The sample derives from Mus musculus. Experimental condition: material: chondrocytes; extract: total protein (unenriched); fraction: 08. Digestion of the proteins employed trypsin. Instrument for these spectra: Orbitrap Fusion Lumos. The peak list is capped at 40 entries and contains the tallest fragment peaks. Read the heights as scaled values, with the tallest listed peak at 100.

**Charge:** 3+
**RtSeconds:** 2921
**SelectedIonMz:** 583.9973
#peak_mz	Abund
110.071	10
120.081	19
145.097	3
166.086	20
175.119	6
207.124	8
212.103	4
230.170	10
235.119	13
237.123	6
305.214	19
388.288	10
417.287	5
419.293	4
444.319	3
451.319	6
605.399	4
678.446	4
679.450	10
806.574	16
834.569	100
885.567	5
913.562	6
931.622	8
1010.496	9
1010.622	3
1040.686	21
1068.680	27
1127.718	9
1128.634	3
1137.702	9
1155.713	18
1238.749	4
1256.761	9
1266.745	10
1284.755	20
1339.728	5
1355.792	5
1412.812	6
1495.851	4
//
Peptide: [TMTpro]-PK[TMTpro]PHSEAGTAF
Match confidence: 0.99
PTMs: a TMTpro tag on the N-terminus and a TMTpro tag on K2
Theoretical neutral mass: 1748.9707 Da
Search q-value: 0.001
Taxon: Mus musculus
Neutral mass: 1748.970 Da
Order taken from the database: P1-K2
Ions assigned: 110.07 = imm H, 120.08 = imm F, 166.09 = y1, 207.12 = internal PH-CO, 235.12 = internal PH, 237.12 = y2, 305.21 = cleaved tag, 806.57 = a2, 834.57 = b2, 931.62 = b3, 1040.69 = a4, 1068.68 = b4, 1127.72 = a5, 1137.70 = b5-H2O, 1155.71 = b5, 1256.76 = a6, 1266.75 = b6-H2O, 1284.76 = b6, 1355.79 = b7, 1412.81 = b8, 1495.85 = b9-H2O